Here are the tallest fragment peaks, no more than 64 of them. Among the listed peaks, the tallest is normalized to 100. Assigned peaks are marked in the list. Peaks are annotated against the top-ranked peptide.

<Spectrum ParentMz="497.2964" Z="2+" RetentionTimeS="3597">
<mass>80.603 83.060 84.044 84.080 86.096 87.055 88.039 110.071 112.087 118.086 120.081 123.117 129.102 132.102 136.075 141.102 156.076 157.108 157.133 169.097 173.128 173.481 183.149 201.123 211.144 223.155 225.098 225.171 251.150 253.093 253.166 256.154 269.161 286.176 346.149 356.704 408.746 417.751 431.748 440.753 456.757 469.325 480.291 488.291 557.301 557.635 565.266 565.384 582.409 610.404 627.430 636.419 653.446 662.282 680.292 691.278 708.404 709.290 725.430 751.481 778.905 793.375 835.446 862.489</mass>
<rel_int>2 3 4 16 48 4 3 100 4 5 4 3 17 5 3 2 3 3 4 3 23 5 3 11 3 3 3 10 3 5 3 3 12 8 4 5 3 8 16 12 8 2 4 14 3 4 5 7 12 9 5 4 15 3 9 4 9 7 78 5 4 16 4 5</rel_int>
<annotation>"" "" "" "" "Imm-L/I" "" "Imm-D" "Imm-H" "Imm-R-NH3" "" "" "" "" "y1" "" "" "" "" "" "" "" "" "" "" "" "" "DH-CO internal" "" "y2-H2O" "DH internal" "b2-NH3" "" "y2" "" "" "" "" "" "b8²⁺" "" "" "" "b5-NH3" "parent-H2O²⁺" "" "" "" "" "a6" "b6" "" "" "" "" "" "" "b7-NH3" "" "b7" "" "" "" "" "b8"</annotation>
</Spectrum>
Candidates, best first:
1. RLLGGLDHI (probable, 90%)
Molecular formula: C44H76N14O12; Precursor mass error: +1.5 ppm; Backbone bonds with an ion: 3 of 8; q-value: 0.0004; Protein: Wings apart-like protein homolog (WAPL, Q7Z5K2); Neutral mass: 992.578 Da

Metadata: The sample comes from Homo sapiens. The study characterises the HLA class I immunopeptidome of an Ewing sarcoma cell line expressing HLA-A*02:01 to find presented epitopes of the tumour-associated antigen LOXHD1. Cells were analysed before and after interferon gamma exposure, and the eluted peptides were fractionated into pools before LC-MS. Protease digestion: not performed. Instrument: Orbitrap Fusion, HCD.